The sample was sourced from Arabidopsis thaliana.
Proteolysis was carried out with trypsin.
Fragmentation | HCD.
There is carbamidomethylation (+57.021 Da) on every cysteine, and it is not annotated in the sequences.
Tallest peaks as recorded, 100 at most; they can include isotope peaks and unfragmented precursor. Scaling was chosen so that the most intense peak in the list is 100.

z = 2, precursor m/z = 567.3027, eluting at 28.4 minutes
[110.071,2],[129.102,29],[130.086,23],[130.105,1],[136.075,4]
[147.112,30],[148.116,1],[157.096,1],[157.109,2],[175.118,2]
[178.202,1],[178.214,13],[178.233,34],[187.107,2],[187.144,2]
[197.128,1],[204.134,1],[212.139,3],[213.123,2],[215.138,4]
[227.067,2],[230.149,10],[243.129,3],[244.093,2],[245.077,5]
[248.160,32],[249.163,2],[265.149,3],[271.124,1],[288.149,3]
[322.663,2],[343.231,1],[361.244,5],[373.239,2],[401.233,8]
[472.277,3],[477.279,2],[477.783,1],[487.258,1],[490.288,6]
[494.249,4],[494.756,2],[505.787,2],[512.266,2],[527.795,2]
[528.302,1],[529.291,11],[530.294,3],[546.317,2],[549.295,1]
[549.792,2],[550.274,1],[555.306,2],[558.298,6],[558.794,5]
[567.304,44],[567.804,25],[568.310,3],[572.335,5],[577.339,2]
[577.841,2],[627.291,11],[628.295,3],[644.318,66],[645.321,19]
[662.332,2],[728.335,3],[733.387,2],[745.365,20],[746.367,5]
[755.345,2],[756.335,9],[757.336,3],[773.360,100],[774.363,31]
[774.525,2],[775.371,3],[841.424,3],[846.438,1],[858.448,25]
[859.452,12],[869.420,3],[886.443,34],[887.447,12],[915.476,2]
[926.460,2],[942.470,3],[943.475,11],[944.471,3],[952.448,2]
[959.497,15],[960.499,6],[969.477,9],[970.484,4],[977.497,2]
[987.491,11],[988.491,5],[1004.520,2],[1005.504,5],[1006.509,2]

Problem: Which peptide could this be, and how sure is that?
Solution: RMIQDELTK (prob. 99%)

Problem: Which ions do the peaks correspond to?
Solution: y1-H2O at 129.102 | y1-NH3 at 130.086 | y1-H2O 13C at 130.105 | y1 at 147.112 | y1 13C at 148.116 | LT-CO internal at 187.144 | LT-H2O internal at 197.128 | LT internal at 215.138 | DE-H2O internal at 227.067 | y2-H2O at 230.149 | QD internal at 244.093 | DE internal at 245.077 | y2 at 248.160 | y2 13C at 249.163 | b4(2+) at 265.149 | b2-NH3 at 271.124 | b2 at 288.149 | b5(2+) at 322.663 | y3-H2O at 343.231 | y3 at 361.244 | a3 at 373.239 | b3 at 401.233 | y4-H2O at 472.277 | y4 at 490.288 | b8(2+) at 494.249 | b4-NH3 at 512.266 | b4 at 529.291 | b4 13C at 530.294 | parent-H2O(2+) at 558.298 | parent(2+) at 567.304 | parent(2+) 13C at 567.804 | parent(2+) 13C2 at 568.310 | b5-NH3 at 627.291 | b5-NH3 13C at 628.295 | b5 at 644.318 | b5 13C at 645.321 | a6 at 745.365 | a6 13C at 746.367 | b6-H2O at 755.345 | b6-NH3 at 756.335 | b6-NH3 13C at 757.336 | b6 at 773.360 | b6 13C at 774.363 | b6 13C2 at 775.371 | a7 at 858.448 | a7 13C at 859.452 | b7-NH3 at 869.420 | b7 at 886.443 | b7 13C at 887.447 | a8 at 959.497 | a8 13C at 960.499 | b8-H2O at 969.477 | b8-H2O 13C at 970.484 | y8 at 977.497 | b8 at 987.491 | b8 13C at 988.491

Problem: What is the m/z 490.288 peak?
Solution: For m/z 490.288, the assignment is y4: the last 4 residues (ELTK), charge 1+.

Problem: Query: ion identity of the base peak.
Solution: At m/z 773.360: b6, corresponding to the first 6 residues (RMIQDE), charge 1+.